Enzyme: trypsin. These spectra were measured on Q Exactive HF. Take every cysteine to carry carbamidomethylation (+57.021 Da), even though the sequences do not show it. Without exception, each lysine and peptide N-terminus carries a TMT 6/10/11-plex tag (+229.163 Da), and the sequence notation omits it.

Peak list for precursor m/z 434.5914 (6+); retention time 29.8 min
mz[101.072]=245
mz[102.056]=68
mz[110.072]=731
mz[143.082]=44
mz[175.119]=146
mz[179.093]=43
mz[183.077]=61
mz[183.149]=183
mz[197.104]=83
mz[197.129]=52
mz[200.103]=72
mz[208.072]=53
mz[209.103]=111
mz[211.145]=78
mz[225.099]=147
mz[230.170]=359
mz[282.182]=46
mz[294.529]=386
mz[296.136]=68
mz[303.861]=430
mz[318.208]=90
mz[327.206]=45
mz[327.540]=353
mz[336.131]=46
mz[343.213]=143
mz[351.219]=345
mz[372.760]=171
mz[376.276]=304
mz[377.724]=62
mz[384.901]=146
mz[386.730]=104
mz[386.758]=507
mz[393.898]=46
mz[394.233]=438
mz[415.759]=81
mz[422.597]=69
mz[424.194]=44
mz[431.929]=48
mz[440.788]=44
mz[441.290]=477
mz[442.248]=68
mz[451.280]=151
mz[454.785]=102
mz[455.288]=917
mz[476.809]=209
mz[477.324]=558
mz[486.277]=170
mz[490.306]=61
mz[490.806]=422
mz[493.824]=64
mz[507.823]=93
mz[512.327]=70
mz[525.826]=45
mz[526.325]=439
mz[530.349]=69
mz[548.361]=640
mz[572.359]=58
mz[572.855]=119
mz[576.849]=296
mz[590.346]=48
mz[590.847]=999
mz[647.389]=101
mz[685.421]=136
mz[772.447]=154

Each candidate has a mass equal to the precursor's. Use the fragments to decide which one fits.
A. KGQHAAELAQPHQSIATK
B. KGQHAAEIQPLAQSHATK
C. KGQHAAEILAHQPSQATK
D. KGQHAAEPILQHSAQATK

The answer is B, KGQHAAEIQPLAQSHATK. Matching b and y ions: 14 for A, 19 for B, 14 for C and 14 for D.

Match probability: 99%
Ions assigned:
m/z 590.847: b7^2
m/z 455.288: b4^2
m/z 110.072: H immonium
m/z 548.361: y3
m/z 477.324: y2
m/z 386.758: b3^2
m/z 526.325: b6^2
m/z 394.233: b7^3
m/z 303.861: b4^3
m/z 490.806: b5^2
m/z 230.170: whole tag
m/z 327.540: b5^3
m/z 351.219: b6^3
m/z 376.276: y1
m/z 101.072: Q immonium
m/z 183.149: PL-CO internal
m/z 486.277: y7^2
m/z 772.447: y5
m/z 225.099: SH internal
m/z 343.213: y4^2
m/z 685.421: y4
m/z 209.103: HA internal
m/z 386.730: y5^2
m/z 647.389: b8^2
m/z 197.104: SH-CO internal
m/z 211.145: PL internal
m/z 200.103: AQ internal
m/z 530.349: y3-H2O
m/z 442.248: y6-NH3^2
m/z 102.056: E immonium
m/z 296.136: SHA internal
m/z 377.724: y5-H2O^2
m/z 431.929: b8^3
m/z 282.182: PLA internal
m/z 143.082: AA internal
m/z 424.194: AQSH internal